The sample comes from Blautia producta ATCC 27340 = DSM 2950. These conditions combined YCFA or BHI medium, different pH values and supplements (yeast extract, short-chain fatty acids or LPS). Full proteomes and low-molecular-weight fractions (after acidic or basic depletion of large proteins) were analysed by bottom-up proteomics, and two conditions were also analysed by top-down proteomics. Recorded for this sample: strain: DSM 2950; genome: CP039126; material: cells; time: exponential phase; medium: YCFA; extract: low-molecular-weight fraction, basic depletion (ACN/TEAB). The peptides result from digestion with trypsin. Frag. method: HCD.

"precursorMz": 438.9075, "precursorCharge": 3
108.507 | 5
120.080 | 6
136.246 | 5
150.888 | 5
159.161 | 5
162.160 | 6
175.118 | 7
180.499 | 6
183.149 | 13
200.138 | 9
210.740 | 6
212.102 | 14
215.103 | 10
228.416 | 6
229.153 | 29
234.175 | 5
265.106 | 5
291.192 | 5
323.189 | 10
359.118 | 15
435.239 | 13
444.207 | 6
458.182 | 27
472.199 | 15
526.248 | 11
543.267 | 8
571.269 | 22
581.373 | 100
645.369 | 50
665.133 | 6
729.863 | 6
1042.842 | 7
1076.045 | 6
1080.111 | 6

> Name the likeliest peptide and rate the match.
#1 VDENIVPILM(ox)R (almost certain, 99%)

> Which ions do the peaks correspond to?
175.118 y1+; 215.103 b2+; 291.192 y5-CH4SO++; 323.189 y5++; 359.118 int. DEN; 435.239 y3+; 458.182 b4+; 472.199 int. DENI; 571.269 b5+; 581.373 y5-CH4SO+; 645.369 y5+

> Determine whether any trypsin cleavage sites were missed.
No.

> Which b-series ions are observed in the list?
b2, b4 and b5.

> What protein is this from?
DUF1858 domain-containing protein (GXM18_22615, A0ABX6JGS8), residues 16 to 26.

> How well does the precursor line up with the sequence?
Using the theoretical m/z of 438.9077, one obtains an error of -0.5 ppm.